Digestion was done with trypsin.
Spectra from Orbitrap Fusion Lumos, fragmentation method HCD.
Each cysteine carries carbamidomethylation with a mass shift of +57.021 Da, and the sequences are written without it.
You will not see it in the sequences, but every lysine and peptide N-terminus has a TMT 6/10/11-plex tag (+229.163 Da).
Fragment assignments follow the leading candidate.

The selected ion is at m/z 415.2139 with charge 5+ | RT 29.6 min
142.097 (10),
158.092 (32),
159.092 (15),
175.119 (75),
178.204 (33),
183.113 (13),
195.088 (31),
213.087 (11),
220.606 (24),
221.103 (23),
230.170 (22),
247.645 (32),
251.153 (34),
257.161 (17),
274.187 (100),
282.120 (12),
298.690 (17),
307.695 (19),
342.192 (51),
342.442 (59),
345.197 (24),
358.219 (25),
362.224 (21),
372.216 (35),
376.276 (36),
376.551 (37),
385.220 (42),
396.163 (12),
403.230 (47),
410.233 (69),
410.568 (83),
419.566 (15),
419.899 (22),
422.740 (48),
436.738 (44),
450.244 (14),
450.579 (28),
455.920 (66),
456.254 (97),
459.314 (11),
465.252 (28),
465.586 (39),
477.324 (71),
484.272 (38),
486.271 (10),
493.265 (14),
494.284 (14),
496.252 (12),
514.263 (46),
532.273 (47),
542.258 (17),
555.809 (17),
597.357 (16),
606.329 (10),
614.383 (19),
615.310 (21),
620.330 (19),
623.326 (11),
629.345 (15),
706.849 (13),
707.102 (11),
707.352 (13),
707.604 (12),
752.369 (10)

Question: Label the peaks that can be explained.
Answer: y(1) +R 175.119, y(2) +V 274.187, y(3) +E 403.230, y(4) +E 532.273, b(1) +D 345.197, b(2)²⁺ +R 251.153, b(3) +L 614.383, b(3)²⁺ 307.695, b(4)²⁺ +E 372.216, b(5)²⁺ +E 436.738, b(6)²⁺ +V 486.271, b(7)³⁺ +R 376.551, b(8)³⁺ +E 419.566, b(9)³⁺ +H 465.252, b(10)³⁺ +M(ox) 514.263, y(1)-NH3 158.092, y(2)-NH3 257.161, y(3)-H2O 385.220, y(5)-CH4SO 615.310, y(6)-CH4SO 752.369, y(8)-H2O²⁺ 542.258, b(2)-NH3 484.272, b(3)-NH3 597.357, b(3)-H2O²⁺ 298.690, b(7)-NH3²⁺ 555.809, b(8)-NH3²⁺ 620.330, tag ion 230.170, b(8)³⁺ M+1 419.899, b(9)³⁺ M+1 465.586

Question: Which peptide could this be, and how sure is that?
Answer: DRLEEVREHM(ox)EEVR, firm, 99%

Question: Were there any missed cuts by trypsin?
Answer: Cleavage did not occur after R2 and R7; the total is 2.